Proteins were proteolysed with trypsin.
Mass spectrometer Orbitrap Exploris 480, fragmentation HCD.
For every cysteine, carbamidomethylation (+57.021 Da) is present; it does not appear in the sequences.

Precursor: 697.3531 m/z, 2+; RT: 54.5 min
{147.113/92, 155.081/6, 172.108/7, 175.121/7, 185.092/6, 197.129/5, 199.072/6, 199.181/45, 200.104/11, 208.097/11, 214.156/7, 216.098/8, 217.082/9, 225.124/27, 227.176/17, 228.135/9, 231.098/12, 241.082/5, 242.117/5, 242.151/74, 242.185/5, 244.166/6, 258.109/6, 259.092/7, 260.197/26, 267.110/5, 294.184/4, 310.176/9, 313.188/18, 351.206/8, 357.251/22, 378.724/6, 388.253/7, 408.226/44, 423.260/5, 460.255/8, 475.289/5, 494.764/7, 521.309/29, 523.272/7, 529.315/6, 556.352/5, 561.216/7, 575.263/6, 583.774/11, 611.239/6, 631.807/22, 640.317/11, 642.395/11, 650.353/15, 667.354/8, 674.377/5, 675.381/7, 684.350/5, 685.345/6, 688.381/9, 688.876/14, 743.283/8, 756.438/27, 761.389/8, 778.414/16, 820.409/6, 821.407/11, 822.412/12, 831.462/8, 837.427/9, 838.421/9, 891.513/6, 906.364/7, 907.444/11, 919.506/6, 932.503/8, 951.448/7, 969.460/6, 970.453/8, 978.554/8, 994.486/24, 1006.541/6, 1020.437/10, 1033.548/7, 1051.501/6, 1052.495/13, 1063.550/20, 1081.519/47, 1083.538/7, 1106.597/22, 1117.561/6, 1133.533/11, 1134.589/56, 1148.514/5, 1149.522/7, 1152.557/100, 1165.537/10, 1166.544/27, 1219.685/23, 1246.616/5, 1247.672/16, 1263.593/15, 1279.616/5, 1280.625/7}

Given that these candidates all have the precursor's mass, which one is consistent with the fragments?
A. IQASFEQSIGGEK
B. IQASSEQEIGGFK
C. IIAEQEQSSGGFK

B, which is IQASSEQEIGGFK. Tally of matched b and y ions: 7 for A, 13 for B and 7 for C.

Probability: 99%
Assignments:
1152.557 → y11
147.113 → y1
242.151 → b2
1081.519 → y10
408.226 → y4
521.309 → y5
225.124 → b2-NH3
994.486 → y9
631.807 → y12-H2O^2
313.188 → b3
778.414 → y7
1263.593 → y12-NH3
650.353 → y6
200.104 → internal QA
217.082 → internal SE
228.135 → internal IGG
761.389 → y7-NH3
351.206 → y3
1280.625 → y12
172.108 → internal QA-CO
214.156 → a2
199.072 → internal SE-H2O
258.109 → internal EQ
969.460 → b9-NH3
294.184 → y2